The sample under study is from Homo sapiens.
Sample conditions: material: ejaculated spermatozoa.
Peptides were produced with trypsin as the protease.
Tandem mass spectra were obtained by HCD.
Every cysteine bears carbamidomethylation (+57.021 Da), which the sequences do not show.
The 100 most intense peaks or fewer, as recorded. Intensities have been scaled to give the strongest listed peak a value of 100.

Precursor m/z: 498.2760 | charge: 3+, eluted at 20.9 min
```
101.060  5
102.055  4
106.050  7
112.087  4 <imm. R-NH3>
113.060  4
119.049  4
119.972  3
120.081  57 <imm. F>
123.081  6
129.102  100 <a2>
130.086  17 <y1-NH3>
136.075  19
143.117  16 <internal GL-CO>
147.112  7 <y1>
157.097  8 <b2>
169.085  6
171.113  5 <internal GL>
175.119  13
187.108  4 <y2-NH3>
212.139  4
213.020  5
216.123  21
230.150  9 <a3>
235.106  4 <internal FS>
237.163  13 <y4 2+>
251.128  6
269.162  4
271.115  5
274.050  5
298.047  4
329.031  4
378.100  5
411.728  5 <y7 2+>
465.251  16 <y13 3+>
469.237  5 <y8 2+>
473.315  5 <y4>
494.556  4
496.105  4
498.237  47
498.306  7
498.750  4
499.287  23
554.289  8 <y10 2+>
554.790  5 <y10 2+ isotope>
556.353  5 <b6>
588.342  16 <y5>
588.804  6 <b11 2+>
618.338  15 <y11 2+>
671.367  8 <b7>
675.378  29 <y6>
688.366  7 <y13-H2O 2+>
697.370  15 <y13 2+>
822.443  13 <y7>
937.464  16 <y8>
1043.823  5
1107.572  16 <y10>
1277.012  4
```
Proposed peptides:
#1 VGTKGLDFSDRIGK, 99%
Monoisotopic mass: 1491.8045 Da | Error: +1.1 ppm | Explained intensity: 65% | Bonds covered: 11 of 13 | Protein: Dynactin subunit 2 (DCTN2, Q13561) | Protein positions: 62-75 | Species: Homo sapiens | Neutral mass: 1491.806 Da | Stretches of unproven order: G5-L6, I12-G13